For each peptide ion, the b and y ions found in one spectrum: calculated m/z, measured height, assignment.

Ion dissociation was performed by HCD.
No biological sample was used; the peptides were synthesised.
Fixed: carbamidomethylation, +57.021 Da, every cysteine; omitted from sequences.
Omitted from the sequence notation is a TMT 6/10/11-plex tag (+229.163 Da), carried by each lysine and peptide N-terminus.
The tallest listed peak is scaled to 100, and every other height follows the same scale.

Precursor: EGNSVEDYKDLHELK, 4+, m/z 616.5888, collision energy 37
(359.213, 3)(b1)  (376.276, 27)(y1)  (378.234, 29)(y4++)  (416.234, 3)(b2)  (434.776, 12)(y5++)  (489.360, 46)(y2)  (501.969, 5)(y8+++)  (530.277, 11)(b3)
(540.312, 2)(y9+++)  (615.984, 6)(b12+++)  (617.309, 37)(b4)  (618.402, 54)(y3)  (658.998, 6)(b13+++)  (670.919, 3)(y7++)  (696.693, 2)(b14+++)  (702.381, 1)(y14+++)
(716.378, 10)(b5)  (740.888, 6)(b9++)  (752.450, 5)(y8++)  (755.461, 14)(y4)  (798.401, 100)(b10++)  (809.964, 6)(y9++)  (845.420, 6)(b6)  (854.943, 28)(b11++)
(868.545, 3)(y5)  (874.485, 9)(y10++)  (923.473, 1)(b12++)  (960.447, 15)(b7)  (983.572, 2)(y6)

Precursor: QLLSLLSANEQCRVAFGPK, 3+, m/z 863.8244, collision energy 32
(120.081, 2)(imm. F)  (358.229, 100)(b1)  (376.276, 13)(y1)  (471.313, 68)(b2)  (473.328, 31)(y2)  (502.316, 6)(y7++)  (530.350, 52)(y3)  (582.331, 7)(y8++)
(584.397, 62)(b3)  (646.361, 49)(y9++)  (671.429, 31)(b4)  (677.418, 30)(y4)  (710.882, 8)(y10++)  (748.456, 31)(y5)  (767.904, 10)(y11++)  (784.513, 30)(b5)
(803.422, 19)(y12++)  (846.938, 63)(y13++)  (871.975, 21)(b13++)  (897.597, 32)(b6)  (903.480, 45)(y14++)  (921.509, 8)(b14++)  (957.027, 12)(b15++)  (960.022, 23)(y15++)
(984.629, 8)(b7)  (1003.538, 67)(y16++)  (1030.562, 10)(b16++)  (1059.072, 9)(b17++)  (1060.080, 50)(y17++)  (1116.622, 51)(y18++)  (1169.709, 4)(b9)  (1298.752, 7)(b10)

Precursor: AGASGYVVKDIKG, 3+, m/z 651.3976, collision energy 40
(301.207, 89)(b1)  (358.229, 33)(b2)  (429.266, 34)(b3)  (433.297, 46)(y2)  (509.837, 10)(y5++)  (516.298, 23)(b4)  (546.381, 100)(y3)  (559.371, 21)(y6++)
(573.319, 39)(b5)  (608.905, 7)(y7++)  (646.392, 17)(b9++)  (661.408, 36)(y4)  (690.437, 7)(y8++)  (703.906, 52)(b10++)  (736.383, 48)(b6)  (760.448, 6)(b11++)
(762.464, 10)(y10++)  (826.493, 12)(y12++)  (835.451, 27)(b7)  (934.520, 17)(b8)  (1018.666, 10)(y5)  (1117.734, 7)(y6)

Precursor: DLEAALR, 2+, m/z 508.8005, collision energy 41
(175.119, 98)(y1)  (288.203, 6)(y2)  (345.197, 42)(b1)  (359.240, 7)(y3)  (430.277, 47)(y4)  (458.281, 24)(b2)  (559.320, 22)(y5)  (587.324, 84)(b3)
(658.361, 100)(b4)  (672.404, 62)(y6)  (729.398, 64)(b5)

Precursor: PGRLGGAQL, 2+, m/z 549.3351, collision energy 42
(132.102, 61)(y1)  (260.160, 27)(y2)  (327.223, 10)(b1)  (355.729, 12)(b5++)  (384.244, 56)(b2)  (386.227, 10)(y8++)  (419.758, 56)(b7++)  (445.241, 2)(y5)
(483.788, 100)(b8++)  (558.325, 7)(y6)  (714.426, 10)(y7)  (767.473, 20)(b6)  (771.447, 24)(y8)  (838.510, 34)(b7)  (966.568, 7)(b8)

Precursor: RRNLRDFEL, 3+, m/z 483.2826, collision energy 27
(132.102, 23)(y1)  (271.690, 35)(b2++)  (328.711, 23)(b3++)  (386.271, 19)(b1)  (408.213, 26)(y3)  (520.817, 100)(b6++)  (531.788, 29)(y8++)  (594.352, 26)(b7++)
(658.873, 13)(b8++)  (792.425, 6)(y6)  (906.468, 10)(y7)

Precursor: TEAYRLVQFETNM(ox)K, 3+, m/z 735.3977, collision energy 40
(331.218, 33)(b1)  (376.276, 96)(y1)  (425.735, 45)(b5++)  (460.260, 63)(b2)  (482.277, 10)(b6++)  (523.311, 12)(y2)  (531.298, 100)(b3)  (531.811, 13)(b7++)
(595.840, 36)(b8++)  (637.354, 4)(y3)  (669.374, 21)(b9++)  (694.361, 45)(b4)  (733.896, 57)(b10++)  (738.402, 7)(y4)  (784.420, 34)(b11++)  (841.441, 54)(b12++)
(850.462, 15)(b5)  (963.546, 9)(b6)  (1062.615, 24)(b7)  (1190.673, 16)(b8)  (1337.741, 7)(b9)  (1466.784, 12)(b10)  (1681.875, 7)(b12)  (1828.910, 18)(b13)

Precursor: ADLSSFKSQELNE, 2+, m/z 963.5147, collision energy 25
(262.103, 4)(y2)  (301.207, 17)(b1)  (375.187, 2)(y3)  (416.234, 70)(b2)  (504.230, 2)(y4)  (529.318, 18)(b3)  (604.358, 24)(b7++)  (616.350, 12)(b4)
(632.289, 2)(y5)  (647.874, 9)(b8++)  (703.382, 9)(b5)  (711.903, 24)(b9++)  (719.321, 4)(y6)  (776.425, 95)(b10++)  (832.967, 100)(b11++)  (850.451, 8)(b6)
(889.988, 81)(b12++)  (1076.578, 6)(y7)  (1207.709, 6)(b7)  (1223.647, 4)(y8)  (1310.679, 4)(y9)  (1510.795, 11)(y11)

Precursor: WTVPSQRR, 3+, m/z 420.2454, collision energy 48
(166.114, 1)(y2++)  (175.119, 100)(y1)  (273.659, 1)(y4++)  (322.185, 16)(y5++)  (331.220, 2)(y2)  (371.720, 2)(y6++)  (416.250, 75)(b1)  (422.243, 2)(y7++)
(459.279, 1)(y3)  (517.297, 41)(b2)  (546.311, 2)(y4)  (616.366, 3)(b3)  (643.363, 8)(y5)

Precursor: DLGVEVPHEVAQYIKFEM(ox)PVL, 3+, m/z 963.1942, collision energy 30
(328.223, 36)(y3)  (345.197, 12)(b1)  (475.258, 8)(y4)  (538.801, 36)(b8++)  (603.322, 100)(b9++)  (614.371, 8)(b4)  (652.856, 68)(b10++)  (688.375, 72)(b11++)
(743.414, 40)(b5)  (752.404, 52)(b12++)  (833.936, 40)(b13++)  (842.482, 72)(b6)  (890.478, 24)(b14++)  (1023.550, 12)(y15++)  (1069.107, 24)(b15++)  (1076.594, 8)(b8)
(1108.627, 24)(y7)  (1142.641, 12)(b16++)  (1207.162, 36)(b17++)  (1221.711, 12)(y8)  (1280.680, 24)(b18++)  (1384.775, 12)(y9)  (1583.870, 8)(y11)